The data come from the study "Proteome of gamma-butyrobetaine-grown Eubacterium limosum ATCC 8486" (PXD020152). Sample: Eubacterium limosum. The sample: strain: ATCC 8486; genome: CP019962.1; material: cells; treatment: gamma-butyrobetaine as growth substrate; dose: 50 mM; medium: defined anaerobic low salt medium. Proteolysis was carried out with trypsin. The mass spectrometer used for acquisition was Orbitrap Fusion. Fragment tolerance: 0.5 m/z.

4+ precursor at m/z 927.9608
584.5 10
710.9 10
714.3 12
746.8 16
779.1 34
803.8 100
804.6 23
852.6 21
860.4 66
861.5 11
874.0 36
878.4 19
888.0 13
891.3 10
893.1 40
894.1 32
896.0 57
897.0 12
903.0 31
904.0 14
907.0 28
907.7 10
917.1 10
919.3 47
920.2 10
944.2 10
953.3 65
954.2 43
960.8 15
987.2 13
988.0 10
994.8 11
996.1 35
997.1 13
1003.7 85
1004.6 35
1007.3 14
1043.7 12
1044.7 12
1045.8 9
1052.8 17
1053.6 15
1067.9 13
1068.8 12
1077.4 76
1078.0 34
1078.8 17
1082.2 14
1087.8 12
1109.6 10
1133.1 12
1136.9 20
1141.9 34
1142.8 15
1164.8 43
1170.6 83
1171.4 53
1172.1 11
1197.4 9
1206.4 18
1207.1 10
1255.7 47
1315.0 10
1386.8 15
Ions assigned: y13^2 = 710.9, y16^2 +LNA = 860.4, y18^2 +DA = 953.3, y19^2 +T = 1003.7, y20^2 +F = 1077.4, y21^2 +E = 1141.9, y22^2 +E = 1206.4, y29^3 = 1087.8, y31^3 +TF = 1170.6, b12^2 = 714.3, b13^2 +E = 779.1, b14^2 +F = 852.6, b15^2 +T = 903.0, b16^2 +D = 960.8, b17^2 +A = 996.1, b18^2 +L = 1052.8, b19^2 +N = 1109.6, b18-H2O^2 or y28-H2O^3 = 1043.7
Top candidate: SITFNKPM(+15.99)FSEEEFTDALNAQDLQVGVHGVQLK
Assignment confidence: secure, 99%
Modified residues: oxidation on M8 | Chemical formula: C164H254N42O54S | Theoretical neutral mass: 3707.8141 Da | Precursor mass error: -0.0 ppm | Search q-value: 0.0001 | Neutral mass: 3707.814 Da